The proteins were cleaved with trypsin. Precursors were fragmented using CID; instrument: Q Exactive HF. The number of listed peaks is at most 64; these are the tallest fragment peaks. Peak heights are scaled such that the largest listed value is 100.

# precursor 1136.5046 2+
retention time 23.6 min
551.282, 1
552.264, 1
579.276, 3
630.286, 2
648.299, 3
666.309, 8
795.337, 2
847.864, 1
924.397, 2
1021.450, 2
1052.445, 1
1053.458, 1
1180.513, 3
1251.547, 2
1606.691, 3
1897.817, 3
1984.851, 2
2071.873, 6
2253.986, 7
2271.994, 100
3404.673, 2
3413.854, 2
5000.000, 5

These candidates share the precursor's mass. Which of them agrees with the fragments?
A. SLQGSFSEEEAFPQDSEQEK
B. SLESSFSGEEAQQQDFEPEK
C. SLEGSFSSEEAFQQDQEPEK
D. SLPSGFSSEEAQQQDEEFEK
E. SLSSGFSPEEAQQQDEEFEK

SLSSGFSPEEAQQQDEEFEK, candidate E. b and y ions that find a matching peak: 1 for A, 4 for B, 4 for C, 7 for D and 12 for E.

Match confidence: 99%
Annotated peaks: 551.282 = a6, 552.264 = y4, 579.276 = b6, 648.299 = b7-18, 666.309 = b7, 795.337 = y13-17^2+, 924.397 = y7, 1021.450 = b10, 1052.445 = y8, 1053.458 = y8 13C, 1180.513 = y9, 1251.547 = y10, 1606.691 = y13, 1897.817 = y16, 1984.851 = y17, 2071.873 = y18, 2271.994 = precursor